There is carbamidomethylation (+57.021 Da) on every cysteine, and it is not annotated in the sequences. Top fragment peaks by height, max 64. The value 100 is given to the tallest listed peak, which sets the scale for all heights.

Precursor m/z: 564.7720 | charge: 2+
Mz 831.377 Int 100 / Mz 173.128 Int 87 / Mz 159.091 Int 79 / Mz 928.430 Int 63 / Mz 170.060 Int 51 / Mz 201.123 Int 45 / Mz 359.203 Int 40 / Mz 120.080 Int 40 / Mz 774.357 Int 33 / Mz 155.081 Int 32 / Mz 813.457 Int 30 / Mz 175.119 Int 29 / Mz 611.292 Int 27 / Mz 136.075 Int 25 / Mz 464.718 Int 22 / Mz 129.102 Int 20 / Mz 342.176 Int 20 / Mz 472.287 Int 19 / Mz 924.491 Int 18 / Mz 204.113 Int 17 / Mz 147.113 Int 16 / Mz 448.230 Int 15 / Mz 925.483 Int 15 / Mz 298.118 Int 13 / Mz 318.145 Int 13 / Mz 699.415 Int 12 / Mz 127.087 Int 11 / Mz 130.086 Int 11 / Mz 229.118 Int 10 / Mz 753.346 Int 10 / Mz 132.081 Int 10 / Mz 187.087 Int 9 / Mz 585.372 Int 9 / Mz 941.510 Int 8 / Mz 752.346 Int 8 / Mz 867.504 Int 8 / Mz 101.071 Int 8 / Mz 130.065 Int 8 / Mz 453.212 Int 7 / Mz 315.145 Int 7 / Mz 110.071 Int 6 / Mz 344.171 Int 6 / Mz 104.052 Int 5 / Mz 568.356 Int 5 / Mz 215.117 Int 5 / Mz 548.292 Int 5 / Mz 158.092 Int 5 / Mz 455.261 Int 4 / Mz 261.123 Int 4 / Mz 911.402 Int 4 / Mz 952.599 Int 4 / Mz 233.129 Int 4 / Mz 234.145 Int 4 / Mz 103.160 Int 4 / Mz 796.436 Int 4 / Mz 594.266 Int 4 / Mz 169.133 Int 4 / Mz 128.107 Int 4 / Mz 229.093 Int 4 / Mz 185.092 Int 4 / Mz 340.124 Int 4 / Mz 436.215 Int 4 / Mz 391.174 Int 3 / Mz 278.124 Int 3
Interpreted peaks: y1+ +R at 175.119; y3+ +SW at 448.230; y4+ +Y at 611.292; y5+ +Y at 774.357; y6+ +G at 831.377; y7+ +P at 928.430; y7++ at 464.718; b2+ +TV at 201.123; y1-NH3+ at 158.092; y2-NH3+ at 344.171; y4-NH3+ at 594.266; y7-NH3+ at 911.402; a2+ at 173.128; int. PG-CO at 127.087; int. PG at 155.081; int. PGY at 318.145; imm(Y) at 136.075; imm(W) at 159.091
ID: TVPGYYSWR
Chance of being right: 90%
Other contenders: none close
Calculated mass: 1127.5400 Da
Explained intensity: 54%
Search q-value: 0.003
From protein: Caspase-7 (CASP7, P55210)
Protein positions: 225-233
Neutral mass: 1127.529 Da
Order taken from the database: T1-V2, S7-W8

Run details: The sample is from Homo sapiens. Cleaved with trypsin. Acquisition: HCD on LTQ Orbitrap Velos.